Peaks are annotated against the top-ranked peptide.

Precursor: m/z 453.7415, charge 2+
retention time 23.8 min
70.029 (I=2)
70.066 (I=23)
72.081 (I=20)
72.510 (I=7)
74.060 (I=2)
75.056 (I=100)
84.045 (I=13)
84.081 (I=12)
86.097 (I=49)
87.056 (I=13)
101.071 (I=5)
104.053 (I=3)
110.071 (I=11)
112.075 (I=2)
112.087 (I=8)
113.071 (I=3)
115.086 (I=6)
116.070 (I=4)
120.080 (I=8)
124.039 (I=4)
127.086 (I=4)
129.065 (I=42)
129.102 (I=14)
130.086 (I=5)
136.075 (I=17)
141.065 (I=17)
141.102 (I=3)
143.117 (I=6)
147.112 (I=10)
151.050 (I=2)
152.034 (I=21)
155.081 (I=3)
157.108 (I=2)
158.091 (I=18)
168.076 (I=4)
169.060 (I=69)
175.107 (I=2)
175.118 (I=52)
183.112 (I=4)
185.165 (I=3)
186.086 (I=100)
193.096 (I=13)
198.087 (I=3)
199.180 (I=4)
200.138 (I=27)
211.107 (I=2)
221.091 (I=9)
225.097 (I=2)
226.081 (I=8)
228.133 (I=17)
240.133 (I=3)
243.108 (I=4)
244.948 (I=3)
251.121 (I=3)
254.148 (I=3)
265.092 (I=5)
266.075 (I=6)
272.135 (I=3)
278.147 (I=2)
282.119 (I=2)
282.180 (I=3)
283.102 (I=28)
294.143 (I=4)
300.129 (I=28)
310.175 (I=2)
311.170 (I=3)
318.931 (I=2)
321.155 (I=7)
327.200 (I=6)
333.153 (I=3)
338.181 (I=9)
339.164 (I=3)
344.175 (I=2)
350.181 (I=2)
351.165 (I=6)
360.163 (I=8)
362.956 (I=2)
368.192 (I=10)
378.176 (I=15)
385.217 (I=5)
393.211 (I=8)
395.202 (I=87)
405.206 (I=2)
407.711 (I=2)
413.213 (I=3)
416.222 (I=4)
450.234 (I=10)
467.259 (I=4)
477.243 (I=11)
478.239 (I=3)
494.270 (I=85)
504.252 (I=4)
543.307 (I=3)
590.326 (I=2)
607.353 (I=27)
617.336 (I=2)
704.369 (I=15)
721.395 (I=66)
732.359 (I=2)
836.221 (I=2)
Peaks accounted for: 175.118 y1, 338.181 y2, 395.202 y3, 494.270 y4, 607.353 y5, 721.395 y6, 186.086 b2, 300.129 b3, 413.213 b4, 732.359 b7, 157.108 y1-H2O, 321.155 y2-NH3, 378.176 y3-NH3, 477.243 y4-NH3, 590.326 y5-NH3, 704.369 y6-NH3, 168.076 b2-H2O, 169.060 b2-NH3, 282.119 b3-H2O, 283.102 b3-NH3, 158.091 a2, 272.135 a3, 385.217 a4, 193.096 internal GY-CO, 200.138 internal NL-CO, 221.091 internal GY, 228.133 internal NL, 243.108 internal QN, 327.200 internal NLV, 72.081 immonium V, 84.045 immonium Q-NH3, 86.097 immonium L/I, 87.056 immonium N, 101.071 immonium Q, 112.087 immonium R-NH3, 136.075 immonium Y
Best hit: GQNLVGYR
Match probability: 99%
Competing matches: none
Modifications: none
Formula: C39H63N13O12
Precursor error: -3.8 ppm
Matched intensity: 65%
Backbone bonds with an ion: 6 of 7
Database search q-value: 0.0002
Observed mass: 905.468 Da

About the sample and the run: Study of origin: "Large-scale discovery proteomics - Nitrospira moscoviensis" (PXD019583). Source organism: Nitrospira moscoviensis. Digestion enzyme: trypsin. The spectra were recorded on Q Exactive.